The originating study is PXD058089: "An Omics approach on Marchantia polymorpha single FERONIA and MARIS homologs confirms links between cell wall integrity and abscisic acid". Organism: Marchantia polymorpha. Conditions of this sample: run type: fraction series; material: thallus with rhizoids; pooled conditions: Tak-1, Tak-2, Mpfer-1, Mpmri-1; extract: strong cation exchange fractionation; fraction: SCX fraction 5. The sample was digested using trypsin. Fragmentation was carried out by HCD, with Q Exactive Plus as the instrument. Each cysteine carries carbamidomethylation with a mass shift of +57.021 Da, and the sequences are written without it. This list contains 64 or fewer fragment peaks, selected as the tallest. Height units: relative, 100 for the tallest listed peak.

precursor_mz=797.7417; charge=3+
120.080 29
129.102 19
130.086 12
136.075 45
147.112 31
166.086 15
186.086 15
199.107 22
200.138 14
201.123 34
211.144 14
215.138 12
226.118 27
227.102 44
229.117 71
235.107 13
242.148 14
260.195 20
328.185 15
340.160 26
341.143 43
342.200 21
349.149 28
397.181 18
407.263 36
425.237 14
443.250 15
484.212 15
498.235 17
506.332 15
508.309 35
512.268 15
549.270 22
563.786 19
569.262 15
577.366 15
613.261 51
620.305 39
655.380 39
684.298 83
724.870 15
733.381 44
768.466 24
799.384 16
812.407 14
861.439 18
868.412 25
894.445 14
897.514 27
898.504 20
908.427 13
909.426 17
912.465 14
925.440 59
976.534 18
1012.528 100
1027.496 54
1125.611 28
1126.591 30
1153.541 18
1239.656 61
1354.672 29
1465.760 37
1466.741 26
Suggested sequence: LDLTSGPQNPENIDELFTFLK (prob. 99%)
Modifications: none; Chemical formula: C108H167N25O36; Monoisotopic mass: 2390.2006 Da; Error: +1.1 ppm; Matched intensity: 55%; Measured neutral mass: 2390.203 Da
Matched peaks: y8 1012.528, b2 229.117, y10 1239.656, y12 2+ 733.381, int. PE 227.102, int. NPE 341.143, y5 655.380, y12 1465.760, y3 407.263, y4 508.309, a2 201.123, y1 147.112, immonium F 120.080, y9 1125.611, int. PQ 226.118, y7 897.514, int. PQN 340.160, y6 768.466, int. PE-CO 199.107, b3 342.200, y2 260.195, y1-H2O 129.102, int. GPQN 397.181, b9-NH3 909.426, b5-H2O 512.268, y12-NH3 2+ 724.870, b4 443.250, b4-H2O 425.237, b8 812.407, y15-NH3 2+ 894.445, y1-NH3 130.086, int. LT 215.138